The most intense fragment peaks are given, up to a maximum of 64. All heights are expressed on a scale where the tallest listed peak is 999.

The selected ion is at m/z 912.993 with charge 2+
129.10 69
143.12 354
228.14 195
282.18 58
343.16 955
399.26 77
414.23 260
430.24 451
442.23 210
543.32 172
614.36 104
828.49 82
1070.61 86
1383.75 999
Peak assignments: y4 at 430.24, y5 +L at 543.32, y6 +A at 614.36, y8 +TL at 828.49, y10 +EL at 1070.61, y13 +PTD at 1383.75, b2 +(cam)-IG at 228.14, b3 +D at 343.16, b4 +V at 442.23, a1 at 143.12, a4 at 414.23, internal LTLA at 399.26
Matches: {"(cam)-IGDVPTDELTLALPASR": "favoured, 70%", "another sequence or form": "outside chance, 30%"}
Measured neutral mass: 1823.971 Da

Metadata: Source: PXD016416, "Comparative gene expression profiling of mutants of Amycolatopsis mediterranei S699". The biological source of the sample is Amycolatopsis mediterranei S699. Experimental condition: material: cells. Protein cleavage by trypsin. Run on Q Exactive.